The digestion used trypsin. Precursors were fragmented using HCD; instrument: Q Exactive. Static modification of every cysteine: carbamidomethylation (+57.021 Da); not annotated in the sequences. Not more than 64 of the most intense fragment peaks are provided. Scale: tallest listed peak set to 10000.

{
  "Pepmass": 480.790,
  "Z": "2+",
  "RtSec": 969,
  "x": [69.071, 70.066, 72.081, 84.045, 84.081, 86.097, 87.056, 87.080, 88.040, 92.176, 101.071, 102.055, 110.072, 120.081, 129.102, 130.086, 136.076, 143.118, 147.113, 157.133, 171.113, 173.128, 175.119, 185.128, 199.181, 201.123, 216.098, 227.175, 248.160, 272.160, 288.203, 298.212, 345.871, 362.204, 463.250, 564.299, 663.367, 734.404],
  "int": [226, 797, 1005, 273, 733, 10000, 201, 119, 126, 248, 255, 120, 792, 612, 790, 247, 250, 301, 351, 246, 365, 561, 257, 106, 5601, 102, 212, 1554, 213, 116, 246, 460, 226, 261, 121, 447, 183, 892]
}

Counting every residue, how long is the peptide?
A total of 9 residues.

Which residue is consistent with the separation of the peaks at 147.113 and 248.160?
A difference of 101.047 is observed; it matches threonine (T), residue mass 101.048.

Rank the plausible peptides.
1. IIAVTTNTK | 0.99

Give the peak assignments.
72.081: imm V, 84.081: imm K-NH3, 86.097: imm L/I, 87.056: imm N, 129.102: y1-H2O, 130.086: y1-NH3, 143.118: int AV-CO, 147.113: y1, 157.133: int IA-CO, 171.113: int AV, 173.128: int VT-CO, 185.128: int IA, 199.181: a2, 201.123: int VT, 216.098: int TN, 227.175: b2, 248.160: y2, 272.160: int AVT, 298.212: b3, 362.204: y3, 463.250: y4, 564.299: y5, 663.367: y6, 734.404: y7

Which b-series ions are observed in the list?
b2 and b3.

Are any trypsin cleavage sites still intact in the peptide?
Missed sites: 0.